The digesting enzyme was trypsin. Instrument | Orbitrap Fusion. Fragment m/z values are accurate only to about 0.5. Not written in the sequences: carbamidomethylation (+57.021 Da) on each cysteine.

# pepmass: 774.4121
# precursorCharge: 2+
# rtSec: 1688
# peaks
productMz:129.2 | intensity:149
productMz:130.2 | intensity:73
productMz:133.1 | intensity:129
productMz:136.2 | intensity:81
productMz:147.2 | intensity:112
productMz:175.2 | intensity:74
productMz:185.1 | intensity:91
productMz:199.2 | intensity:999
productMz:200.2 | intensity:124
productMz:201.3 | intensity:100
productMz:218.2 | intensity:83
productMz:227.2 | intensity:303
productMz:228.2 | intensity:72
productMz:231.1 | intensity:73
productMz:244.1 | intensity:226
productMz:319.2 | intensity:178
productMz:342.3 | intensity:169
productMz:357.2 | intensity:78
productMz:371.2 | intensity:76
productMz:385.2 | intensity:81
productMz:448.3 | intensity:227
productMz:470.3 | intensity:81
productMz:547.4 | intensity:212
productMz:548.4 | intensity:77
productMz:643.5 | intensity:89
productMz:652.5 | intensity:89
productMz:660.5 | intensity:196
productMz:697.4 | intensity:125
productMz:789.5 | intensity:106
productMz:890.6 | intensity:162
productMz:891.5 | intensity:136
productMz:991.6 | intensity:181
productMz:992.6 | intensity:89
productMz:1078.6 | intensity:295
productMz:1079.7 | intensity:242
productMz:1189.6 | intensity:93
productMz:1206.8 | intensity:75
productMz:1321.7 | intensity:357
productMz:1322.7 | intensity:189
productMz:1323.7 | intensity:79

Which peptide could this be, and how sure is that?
{"LIDQSTTEIVETAK": "very strong, 99%"}

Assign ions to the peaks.
y_1-H2O = 129.2 | y_1 = 147.2 | a_2 = 199.2 | y_2 = 218.2 | b_2 = 227.2 | y_3 = 319.2 | b_3 = 342.3 | y_4 = 448.3 | b_4 = 470.3 | y_5 = 547.4 | y_5 M+1 = 548.4 | y_6-NH3 = 643.5 | y_12-H2O^2 = 652.5 | y_6 = 660.5 | y_7 = 789.5 | y_8 = 890.6 | y_9 = 991.6 | y_9 M+1 = 992.6 | y_10 = 1078.6 | y_10 M+1 = 1079.7 | y_11-NH3 = 1189.6 | y_11 = 1206.8 | y_12 = 1321.7 | y_12 M+1 = 1322.7

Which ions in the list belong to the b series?
b2, b3 and b4.

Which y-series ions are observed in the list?
y1, y2, y3, y4, y5, y6, y7, y8, y9, y10, y11 and y12.

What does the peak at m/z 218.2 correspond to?
Identity of m/z 218.2: y_2 - the last 2 residues (AK), charge 1+.